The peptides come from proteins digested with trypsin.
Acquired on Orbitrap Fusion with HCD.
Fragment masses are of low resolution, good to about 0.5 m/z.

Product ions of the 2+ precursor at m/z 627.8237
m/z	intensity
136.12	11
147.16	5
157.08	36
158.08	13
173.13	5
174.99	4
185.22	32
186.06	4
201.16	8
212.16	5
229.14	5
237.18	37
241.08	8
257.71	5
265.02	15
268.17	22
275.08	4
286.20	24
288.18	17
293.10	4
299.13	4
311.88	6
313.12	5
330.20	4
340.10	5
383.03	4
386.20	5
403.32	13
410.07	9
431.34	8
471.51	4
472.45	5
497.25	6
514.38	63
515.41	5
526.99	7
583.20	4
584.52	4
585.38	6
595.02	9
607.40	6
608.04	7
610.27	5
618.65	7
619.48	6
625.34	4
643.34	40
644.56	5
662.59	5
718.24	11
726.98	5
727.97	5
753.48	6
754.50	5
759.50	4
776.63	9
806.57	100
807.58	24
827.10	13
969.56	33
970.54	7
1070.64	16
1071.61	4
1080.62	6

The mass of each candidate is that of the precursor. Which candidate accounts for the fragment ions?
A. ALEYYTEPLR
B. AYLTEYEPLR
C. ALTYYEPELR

The answer is C, ALTYYEPELR. Matched b and y ions stand at 7 for A, 6 for B and 11 for C.

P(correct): 99%
Peak assignments: 136.12 immonium Y, 157.08 a2 or y1-18, 185.22 b2, 268.17 b3-18, 286.20 b3, 288.18 y2, 431.34 b4-18, 497.25 y4-17, 514.38 y4, 515.41 y4 13C, 625.34 y5-18, 643.34 y5, 806.57 y6, 807.58 y6 13C, 969.56 y7, 970.54 y7 13C, 1070.64 y8, 1071.61 y8 13C, 1080.62 b9